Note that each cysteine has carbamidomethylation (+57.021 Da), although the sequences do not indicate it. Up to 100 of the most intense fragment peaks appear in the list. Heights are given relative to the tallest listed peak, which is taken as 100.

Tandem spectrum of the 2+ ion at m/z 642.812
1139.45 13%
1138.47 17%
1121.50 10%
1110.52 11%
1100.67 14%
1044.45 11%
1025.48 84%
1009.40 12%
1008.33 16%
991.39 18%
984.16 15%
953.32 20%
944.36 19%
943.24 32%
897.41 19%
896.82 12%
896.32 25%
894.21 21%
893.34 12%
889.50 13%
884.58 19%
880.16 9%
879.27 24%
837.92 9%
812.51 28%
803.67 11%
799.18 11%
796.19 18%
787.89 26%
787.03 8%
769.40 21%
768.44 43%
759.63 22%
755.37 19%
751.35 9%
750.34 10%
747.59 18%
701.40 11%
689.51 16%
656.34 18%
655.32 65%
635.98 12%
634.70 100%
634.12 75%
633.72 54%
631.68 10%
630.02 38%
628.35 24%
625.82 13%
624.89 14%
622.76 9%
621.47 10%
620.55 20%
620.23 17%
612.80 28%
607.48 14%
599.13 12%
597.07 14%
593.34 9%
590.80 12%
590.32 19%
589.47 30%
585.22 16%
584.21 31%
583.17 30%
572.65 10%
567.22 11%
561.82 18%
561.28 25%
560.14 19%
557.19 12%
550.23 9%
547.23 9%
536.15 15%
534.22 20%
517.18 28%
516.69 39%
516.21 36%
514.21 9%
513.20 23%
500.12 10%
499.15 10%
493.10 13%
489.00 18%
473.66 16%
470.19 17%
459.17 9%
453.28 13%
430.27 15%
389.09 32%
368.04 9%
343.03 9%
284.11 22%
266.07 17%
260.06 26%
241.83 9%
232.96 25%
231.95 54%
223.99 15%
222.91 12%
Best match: CVEQLANWHK
Estimated probability: 0.99
Modifications: only the fixed ones; Chemical formula: C56H85N17O16S; Calculated monoisotopic mass: 1283.6081 Da; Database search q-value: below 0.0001; Organism: Escherichia coli; Order not shown by the fragments: C1-V2
Annotation: 231.95 a2, 260.06 b2, 284.11 y2, 389.09 b3, 470.19 y3, 499.15 b4-H2O, 500.12 b4-NH3, 517.18 b4, 567.22 y4-NH3, 584.21 y4, 585.22 y4 isotope, 634.12 prec-H2O²⁺, 655.32 y5, 656.34 y5 isotope, 768.44 y6, 769.40 y6 isotope, 1025.48 y8, 1138.47 b9, 1139.45 b9 isotope

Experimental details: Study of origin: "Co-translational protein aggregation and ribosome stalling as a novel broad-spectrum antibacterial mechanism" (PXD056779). The sample analysed here came from Escherichia coli. Sample details: material: cells. Proteolysis: trypsin. Tandem mass spectra were obtained on LTQ Orbitrap Elite. Low-resolution MS/MS; allow 0.5 m/z on fragment masses.